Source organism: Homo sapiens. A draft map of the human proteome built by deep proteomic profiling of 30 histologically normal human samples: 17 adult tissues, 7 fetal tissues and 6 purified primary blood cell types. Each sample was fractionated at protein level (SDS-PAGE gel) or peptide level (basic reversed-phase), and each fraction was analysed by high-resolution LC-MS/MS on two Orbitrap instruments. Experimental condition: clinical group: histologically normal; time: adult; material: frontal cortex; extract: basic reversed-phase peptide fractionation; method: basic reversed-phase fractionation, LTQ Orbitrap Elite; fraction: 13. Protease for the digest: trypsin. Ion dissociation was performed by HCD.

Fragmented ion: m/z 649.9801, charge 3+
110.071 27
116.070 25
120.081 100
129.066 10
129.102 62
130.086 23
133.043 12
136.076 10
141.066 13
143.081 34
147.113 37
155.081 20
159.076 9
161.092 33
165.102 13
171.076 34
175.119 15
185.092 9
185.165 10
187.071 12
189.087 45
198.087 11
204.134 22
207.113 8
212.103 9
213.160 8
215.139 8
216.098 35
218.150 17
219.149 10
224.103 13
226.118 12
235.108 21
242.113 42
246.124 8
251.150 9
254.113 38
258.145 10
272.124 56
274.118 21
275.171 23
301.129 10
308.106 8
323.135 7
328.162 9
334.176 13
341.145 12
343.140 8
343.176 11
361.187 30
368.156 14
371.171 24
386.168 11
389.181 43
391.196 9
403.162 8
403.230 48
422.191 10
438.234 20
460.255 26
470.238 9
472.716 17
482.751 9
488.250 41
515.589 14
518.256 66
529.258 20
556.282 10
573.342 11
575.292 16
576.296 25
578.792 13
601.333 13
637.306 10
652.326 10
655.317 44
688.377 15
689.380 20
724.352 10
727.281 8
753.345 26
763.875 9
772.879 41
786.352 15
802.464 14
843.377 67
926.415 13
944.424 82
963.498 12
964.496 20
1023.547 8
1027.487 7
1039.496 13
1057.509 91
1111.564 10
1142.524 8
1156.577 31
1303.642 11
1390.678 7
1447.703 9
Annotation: 147.113: y1; 218.150: y2; 403.230: y4; 518.256: y5; 655.317: y6; 328.162: y6(2+); 786.352: y7; 843.377: y8; 422.191: y8(2+); 944.424: y9; 472.716: y9(2+); 1057.509: y10; 529.258: y10(2+); 1156.577: y11; 578.792: y11(2+); 1303.642: y12; 652.326: y12(2+); 1390.678: y13; 1447.703: y14; 724.352: y14(2+); 772.879: y15(2+); 189.087: b2; 129.102: y1-H2O; 130.086: y1-NH3; 926.415: y9-H2O; 1039.496: y10-H2O; 763.875: y15-H2O(2+); 171.076: b2-H2O; 272.124: b3-H2O; 386.168: b4-H2O; 161.092: a2; 141.066: int TG-H2O; 155.081: int PG; 159.076: int TG; 185.165: int VL-CO; 198.087: int TN-H2O; 207.113: int SF-CO; 212.103: int NP; 213.160: int VL; 215.139: int LT; 216.098: int TN; 224.103: int PGS-H2O; 235.108: int SF; 242.113: int PGS; 334.176: int SFV; 389.181: int PGSF; 391.196: int GSFV; 488.250: int PGSFV; 601.333: int PGSFVL; 110.071: imm(H); 120.081: imm(F)
Likeliest peptide: STTNPGSFVLTGMHN[+0.9840]GQAK
Estimated confidence: very high
Calculated mass: 1946.9156 Da
Mass error: +1.5 ppm
Protein match: SHC-transforming protein 3 (SHC3, Q92529)
Neutral mass: 1946.918 Da
Residues whose order the peaks leave open: S1-T2, T3-N4, G16-Q17